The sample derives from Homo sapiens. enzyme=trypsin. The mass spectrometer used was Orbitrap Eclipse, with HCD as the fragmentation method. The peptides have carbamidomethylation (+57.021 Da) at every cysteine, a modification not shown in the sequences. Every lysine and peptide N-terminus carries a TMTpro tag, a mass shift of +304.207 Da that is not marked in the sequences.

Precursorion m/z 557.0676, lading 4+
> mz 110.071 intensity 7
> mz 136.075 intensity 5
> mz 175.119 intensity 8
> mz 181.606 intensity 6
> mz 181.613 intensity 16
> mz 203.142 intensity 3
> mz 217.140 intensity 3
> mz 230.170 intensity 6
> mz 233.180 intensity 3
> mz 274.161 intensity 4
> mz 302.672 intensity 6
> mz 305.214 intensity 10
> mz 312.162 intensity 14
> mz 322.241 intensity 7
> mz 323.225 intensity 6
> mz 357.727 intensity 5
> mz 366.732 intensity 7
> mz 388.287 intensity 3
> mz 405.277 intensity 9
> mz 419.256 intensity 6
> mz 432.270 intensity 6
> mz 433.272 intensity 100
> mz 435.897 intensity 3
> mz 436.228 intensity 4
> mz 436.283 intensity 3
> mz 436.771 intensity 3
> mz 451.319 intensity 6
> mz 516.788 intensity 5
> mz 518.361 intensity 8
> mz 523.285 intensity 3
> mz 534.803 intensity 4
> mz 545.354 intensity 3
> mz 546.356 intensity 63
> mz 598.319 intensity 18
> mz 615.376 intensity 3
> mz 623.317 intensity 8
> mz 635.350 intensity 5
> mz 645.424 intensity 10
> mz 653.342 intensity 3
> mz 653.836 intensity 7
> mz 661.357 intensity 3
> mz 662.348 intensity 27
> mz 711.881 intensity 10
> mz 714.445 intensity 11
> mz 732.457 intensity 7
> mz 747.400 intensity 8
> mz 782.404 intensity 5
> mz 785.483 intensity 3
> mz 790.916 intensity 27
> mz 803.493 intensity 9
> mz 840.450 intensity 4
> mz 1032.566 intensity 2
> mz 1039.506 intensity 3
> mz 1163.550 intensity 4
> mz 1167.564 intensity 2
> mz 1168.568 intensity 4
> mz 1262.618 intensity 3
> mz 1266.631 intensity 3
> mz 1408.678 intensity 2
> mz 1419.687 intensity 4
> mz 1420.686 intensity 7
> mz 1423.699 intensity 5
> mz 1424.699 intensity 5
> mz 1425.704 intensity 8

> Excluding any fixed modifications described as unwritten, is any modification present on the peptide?
No reportable modification.

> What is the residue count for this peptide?
Peptide length = 13 residues.

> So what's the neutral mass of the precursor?
2224.241 Da; that is (m/z − 1.00728) times 4.

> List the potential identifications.
1) QIVSAVQYCHQKR	99%

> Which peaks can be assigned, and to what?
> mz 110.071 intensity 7 Imm-H
> mz 136.075 intensity 5 Imm-Y
> mz 175.119 intensity 8 y1
> mz 181.606 intensity 6 ?
> mz 181.613 intensity 16 ?
> mz 203.142 intensity 3 y2^3
> mz 217.140 intensity 3 ?
> mz 230.170 intensity 6 ?
> mz 233.180 intensity 3 ?
> mz 274.161 intensity 4 ?
> mz 302.672 intensity 6 ?
> mz 305.214 intensity 10 cleaved tag
> mz 312.162 intensity 14 ?
> mz 322.241 intensity 7 ?
> mz 323.225 intensity 6 ?
> mz 357.727 intensity 5 ?
> mz 366.732 intensity 7 ?
> mz 388.287 intensity 3 ?
> mz 405.277 intensity 9 a1
> mz 419.256 intensity 6 ?
> mz 432.270 intensity 6 ?
> mz 433.272 intensity 100 b1
> mz 435.897 intensity 3 ?
> mz 436.228 intensity 4 ?
> mz 436.283 intensity 3 ?
> mz 436.771 intensity 3 y4^2
> mz 451.319 intensity 6 ?
> mz 516.788 intensity 5 y5^2
> mz 518.361 intensity 8 a2
> mz 523.285 intensity 3 ?
> mz 534.803 intensity 4 ?
> mz 545.354 intensity 3 ?
> mz 546.356 intensity 63 b2
> mz 598.319 intensity 18 y6^2
> mz 615.376 intensity 3 ?
> mz 623.317 intensity 8 ?
> mz 635.350 intensity 5 ?
> mz 645.424 intensity 10 b3
> mz 653.342 intensity 3 ?
> mz 653.836 intensity 7 y7-NH3^2
> mz 661.357 intensity 3 ?
> mz 662.348 intensity 27 y7^2
> mz 711.881 intensity 10 y8^2
> mz 714.445 intensity 11 b4-H2O
> mz 732.457 intensity 7 b4
> mz 747.400 intensity 8 y9^2
> mz 782.404 intensity 5 y10-NH3^2
> mz 785.483 intensity 3 b5-H2O
> mz 790.916 intensity 27 y10^2
> mz 803.493 intensity 9 b5
> mz 840.450 intensity 4 y11^2
> mz 1032.566 intensity 2 y5
> mz 1039.506 intensity 3 ?
> mz 1163.550 intensity 4 ?
> mz 1167.564 intensity 2 ?
> mz 1168.568 intensity 4 ?
> mz 1262.618 intensity 3 ?
> mz 1266.631 intensity 3 ?
> mz 1408.678 intensity 2 ?
> mz 1419.687 intensity 4 ?
> mz 1420.686 intensity 7 ?
> mz 1423.699 intensity 5 ?
> mz 1424.699 intensity 5 ?
> mz 1425.704 intensity 8 ?

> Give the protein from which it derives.
MAP/microtubule affinity-regulating kinase 3 (MARK3, P27448), residues 161 to 173.

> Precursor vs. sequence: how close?
Error in ppm: +0.8 (calculated m/z 557.0672).

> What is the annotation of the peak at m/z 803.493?
Ion b5 is the peak at m/z 803.493: the first 5 residues (QIVSA), charge 1+.